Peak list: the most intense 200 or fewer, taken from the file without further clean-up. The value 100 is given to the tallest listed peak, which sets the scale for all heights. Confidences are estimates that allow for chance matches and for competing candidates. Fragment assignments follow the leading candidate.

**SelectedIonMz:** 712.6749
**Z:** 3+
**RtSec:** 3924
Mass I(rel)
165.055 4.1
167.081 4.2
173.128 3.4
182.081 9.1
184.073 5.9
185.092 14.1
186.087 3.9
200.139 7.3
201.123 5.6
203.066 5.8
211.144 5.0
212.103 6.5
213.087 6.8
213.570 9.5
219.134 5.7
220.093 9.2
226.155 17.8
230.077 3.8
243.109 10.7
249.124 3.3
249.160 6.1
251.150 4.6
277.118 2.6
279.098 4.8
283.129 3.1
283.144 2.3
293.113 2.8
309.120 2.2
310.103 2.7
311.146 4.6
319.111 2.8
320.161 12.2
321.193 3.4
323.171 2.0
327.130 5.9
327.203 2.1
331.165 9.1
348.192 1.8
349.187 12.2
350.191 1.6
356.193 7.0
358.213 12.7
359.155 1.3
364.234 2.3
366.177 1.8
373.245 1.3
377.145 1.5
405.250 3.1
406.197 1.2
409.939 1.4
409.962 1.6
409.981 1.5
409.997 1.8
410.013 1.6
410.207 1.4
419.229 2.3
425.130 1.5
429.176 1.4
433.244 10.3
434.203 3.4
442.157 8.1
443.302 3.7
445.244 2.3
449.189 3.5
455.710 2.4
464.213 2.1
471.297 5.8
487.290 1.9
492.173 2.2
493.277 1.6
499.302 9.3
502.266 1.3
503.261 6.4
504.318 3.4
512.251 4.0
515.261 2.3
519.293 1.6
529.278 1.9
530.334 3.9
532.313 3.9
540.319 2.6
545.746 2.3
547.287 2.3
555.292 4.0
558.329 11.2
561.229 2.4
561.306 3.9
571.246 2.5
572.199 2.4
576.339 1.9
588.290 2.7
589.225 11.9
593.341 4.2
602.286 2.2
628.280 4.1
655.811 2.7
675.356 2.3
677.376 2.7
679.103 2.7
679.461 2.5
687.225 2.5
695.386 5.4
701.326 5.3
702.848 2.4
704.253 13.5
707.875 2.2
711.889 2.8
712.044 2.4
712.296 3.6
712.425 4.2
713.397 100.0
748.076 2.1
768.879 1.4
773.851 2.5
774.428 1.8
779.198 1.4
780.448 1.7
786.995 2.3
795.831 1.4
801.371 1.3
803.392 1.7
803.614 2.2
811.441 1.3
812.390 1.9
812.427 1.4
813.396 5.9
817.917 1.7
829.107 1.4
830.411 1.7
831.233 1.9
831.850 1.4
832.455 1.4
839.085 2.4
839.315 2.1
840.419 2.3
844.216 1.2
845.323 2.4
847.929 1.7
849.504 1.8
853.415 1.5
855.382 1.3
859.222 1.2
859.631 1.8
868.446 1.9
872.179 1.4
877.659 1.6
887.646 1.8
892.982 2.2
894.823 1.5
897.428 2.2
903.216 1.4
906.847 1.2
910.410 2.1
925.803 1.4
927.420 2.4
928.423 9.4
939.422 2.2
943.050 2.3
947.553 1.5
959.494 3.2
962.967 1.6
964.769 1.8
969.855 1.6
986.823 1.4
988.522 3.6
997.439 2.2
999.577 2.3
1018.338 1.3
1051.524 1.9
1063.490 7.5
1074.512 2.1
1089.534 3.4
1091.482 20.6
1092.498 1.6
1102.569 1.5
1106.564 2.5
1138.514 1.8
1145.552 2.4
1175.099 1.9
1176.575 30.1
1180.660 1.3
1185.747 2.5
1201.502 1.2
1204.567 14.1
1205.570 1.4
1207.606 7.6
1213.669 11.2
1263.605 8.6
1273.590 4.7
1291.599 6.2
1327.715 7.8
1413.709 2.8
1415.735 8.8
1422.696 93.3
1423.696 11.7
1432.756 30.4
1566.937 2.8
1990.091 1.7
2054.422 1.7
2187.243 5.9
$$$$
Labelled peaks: 185.09 (a2); 203.07 (y2-NH3); 213.09 (b2); 220.09 (y2); 309.12 (b3-H2O); 310.10 (b3-NH3); 327.13 (b3); 327.20 (int PKT); 366.18 (int LHD); 377.15 (int NDF); 425.13 (b4-NH3); 442.16 (b4); 492.17 (int NDFD); 561.23 (a5); 571.25 (y5); 572.20 (b5-NH3); 589.23 (b5); 687.23 (b6-NH3); 704.25 (b6); 707.88 (y12-H2O 2+); 812.43 (y7); 847.93 (y14 2+); 959.49 (y8); 1089.53 (y9-NH3); 1106.56 (y9); 1207.61 (y10); 1415.74 (y12-NH3); 1432.76 (y12)
Assignment: DPNDFDPKTFFKLHDVNS
Certainty: 99%
Formula: C97H138N24O31 | Precursor error: +3.2 ppm | Explained intensity: 16% | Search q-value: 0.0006 | Protein: Nucleobindin-2 (NUCB2, P80303) | Residues: 240-257 | Measured neutral mass: 2135.003 Da

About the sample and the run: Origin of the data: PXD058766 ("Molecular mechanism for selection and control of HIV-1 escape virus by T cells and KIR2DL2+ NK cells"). Organisms in this study: Homo sapiens and Human immunodeficiency virus 1. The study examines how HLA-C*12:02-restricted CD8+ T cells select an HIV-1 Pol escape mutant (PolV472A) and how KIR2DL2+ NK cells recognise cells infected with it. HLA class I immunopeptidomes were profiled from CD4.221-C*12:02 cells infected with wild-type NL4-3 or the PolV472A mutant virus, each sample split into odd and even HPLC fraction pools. Recorded for this sample: strain: CD4.221-C*12:02; material: B lymphoblastoid cells; treatment: HIV-1 NL4-3 PolV472A infection; genotype: virus Pol V472A mutant; time: 3 days post infection; extract: HLA class I peptides (W6/32 immunoprecipitation); fraction: even fraction pool. The experiment did not involve protease digestion of the sample. MS used: Q Exactive HF.